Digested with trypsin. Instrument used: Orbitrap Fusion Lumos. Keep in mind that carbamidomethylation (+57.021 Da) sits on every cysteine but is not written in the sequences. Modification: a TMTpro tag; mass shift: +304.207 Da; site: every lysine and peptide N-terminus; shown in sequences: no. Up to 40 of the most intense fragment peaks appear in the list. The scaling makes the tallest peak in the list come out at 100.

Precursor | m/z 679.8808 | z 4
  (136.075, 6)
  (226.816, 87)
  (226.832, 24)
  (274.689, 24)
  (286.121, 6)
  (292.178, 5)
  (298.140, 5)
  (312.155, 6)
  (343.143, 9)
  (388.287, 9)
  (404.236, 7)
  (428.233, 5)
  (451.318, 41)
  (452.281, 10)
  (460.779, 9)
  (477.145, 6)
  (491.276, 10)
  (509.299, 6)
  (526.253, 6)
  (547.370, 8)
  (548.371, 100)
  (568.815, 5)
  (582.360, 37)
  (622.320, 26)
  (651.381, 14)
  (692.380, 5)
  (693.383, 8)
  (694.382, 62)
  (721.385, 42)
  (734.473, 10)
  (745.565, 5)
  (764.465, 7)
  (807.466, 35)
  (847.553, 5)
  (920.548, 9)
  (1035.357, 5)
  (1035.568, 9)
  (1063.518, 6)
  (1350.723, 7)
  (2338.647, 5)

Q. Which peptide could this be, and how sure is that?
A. {"FGGQILDTVDIENYISVPK": "confident"}

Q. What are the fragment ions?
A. 451.318: y1; 548.371: y2; 274.689: y2^2; 734.473: y4; 847.553: y5; 452.281: b1; 509.299: b2; 694.382: b4; 807.466: b5; 920.548: b6; 1035.568: b7; 1350.723: b10; 136.075: imm Y

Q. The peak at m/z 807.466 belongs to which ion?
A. m/z: 807.466 | Ion: b5 | Description: the first 5 residues (FGGQI), charge 1+

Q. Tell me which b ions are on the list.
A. b1, b2, b4, b5, b6, b7 and b10.